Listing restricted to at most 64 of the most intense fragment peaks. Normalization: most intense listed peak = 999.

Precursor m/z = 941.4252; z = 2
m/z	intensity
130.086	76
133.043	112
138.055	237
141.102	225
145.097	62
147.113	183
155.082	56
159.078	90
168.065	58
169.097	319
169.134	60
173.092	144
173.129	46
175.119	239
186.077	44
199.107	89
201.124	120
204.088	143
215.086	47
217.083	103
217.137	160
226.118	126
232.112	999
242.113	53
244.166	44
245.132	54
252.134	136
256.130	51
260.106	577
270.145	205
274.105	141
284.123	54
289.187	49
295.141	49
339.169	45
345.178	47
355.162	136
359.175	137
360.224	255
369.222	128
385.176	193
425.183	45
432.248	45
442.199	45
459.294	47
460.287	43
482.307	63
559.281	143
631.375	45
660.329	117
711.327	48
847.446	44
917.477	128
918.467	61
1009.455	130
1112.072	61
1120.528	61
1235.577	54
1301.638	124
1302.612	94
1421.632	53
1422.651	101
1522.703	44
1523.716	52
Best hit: IMSEGVQQSGSMSEAAAAK (90%)
Chemical formula: C75H128N22O30S2 | Monoisotopic mass: 1880.8608 Da | Bond coverage: 5 of 18 | Source protein: Reticulon (RTN3, A0ABI8AGP9) | Neutral mass: 1880.836 Da
Peak labels: y1-NH3 = 130.086, y1 = 147.113, y2-NH3 = 201.124, a2 = 217.137, b2 = 245.132, y3 = 289.187, y4 = 360.224, y11 = 1009.455

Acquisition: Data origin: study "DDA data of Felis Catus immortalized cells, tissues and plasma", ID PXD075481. Organism(s): Felis catus. The sample: material: brain tissue; health: healthy. Cleaved with trypsin. Peptides were fragmented with HCD and the spectra were recorded on Q Exactive HF.